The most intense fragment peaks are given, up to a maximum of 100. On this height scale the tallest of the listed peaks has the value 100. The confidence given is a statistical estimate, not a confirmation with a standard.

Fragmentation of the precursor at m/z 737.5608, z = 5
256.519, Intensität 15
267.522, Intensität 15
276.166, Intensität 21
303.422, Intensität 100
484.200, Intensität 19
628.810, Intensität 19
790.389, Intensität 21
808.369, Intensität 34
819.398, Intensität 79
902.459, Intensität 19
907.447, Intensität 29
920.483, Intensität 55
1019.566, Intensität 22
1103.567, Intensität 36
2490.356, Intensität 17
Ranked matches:
1. HAQLLLEDVPEEQLQQQM[+15.9949]ESSEPVVTSQTDTR picked at isotope +2	possible, 55%
2. another sequence or form	possible, 45%
Precursor neutral mass: 3682.768 Da (M+2 peak)
Peaks accounted for: 920.483 -> b8, 1103.567 -> y10, 907.447 -> y8, 276.166 -> y2, 484.200 -> int. PEEQ

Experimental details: Organism of origin: Drosophila virilis. FLAG pull-down; on-bead trypsin digestion, reduction, alkylation, desalting; Ultimate 3000 nanoLC, 15 cm ReproSil C18-AQ column, 50-min acetonitrile gradient; Q Exactive HF, data-dependent top-10 acquisition, label-free. Sample details: treatment: FLAG pull-down of MSL2vir-FLAG; extract: anti-FLAG affinity purification, on-bead tryptic digest. Digestion: trypsin. The peptide ions were fragmented by HCD; the mass spectrometer was Q Exactive HF.